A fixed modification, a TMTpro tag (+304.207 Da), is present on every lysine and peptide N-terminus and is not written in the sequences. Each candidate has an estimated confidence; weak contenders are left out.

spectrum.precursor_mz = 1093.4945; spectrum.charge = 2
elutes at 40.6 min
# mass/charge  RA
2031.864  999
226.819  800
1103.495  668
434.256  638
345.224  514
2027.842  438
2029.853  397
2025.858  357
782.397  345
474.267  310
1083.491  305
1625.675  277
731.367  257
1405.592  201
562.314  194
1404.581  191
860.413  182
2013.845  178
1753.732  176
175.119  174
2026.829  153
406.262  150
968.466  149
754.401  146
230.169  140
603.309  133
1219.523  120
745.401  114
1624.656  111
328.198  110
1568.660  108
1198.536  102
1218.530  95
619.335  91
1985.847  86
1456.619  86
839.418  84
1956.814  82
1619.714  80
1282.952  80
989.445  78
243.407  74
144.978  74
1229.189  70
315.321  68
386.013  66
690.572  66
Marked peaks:
1103.495: y9
434.256: b1
345.224: y3
782.397: b4
474.267: y4
1083.491: b7
731.367: y6
1405.592: y12 isotope
562.314: b2
1404.581: y12
860.413: y7
175.119: y1
406.262: a1
968.466: b6
754.401: a4
603.309: y5
1624.656: y14
328.198: y3-NH3
1218.530: y10
619.335: b3
839.418: b5
989.445: y8
Putative IDs: {"EQGYGEDNEEQEEGLR": "99%"}
PTMs: only the fixed ones; Elemental formula: C83[13C]7H137N23[15N]2O38; Calculated monoisotopic mass: 2184.9732 Da; Precursor error: +0.6 ppm

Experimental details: The proteins underwent trypsin digestion. The spectra were recorded on Orbitrap Fusion Lumos.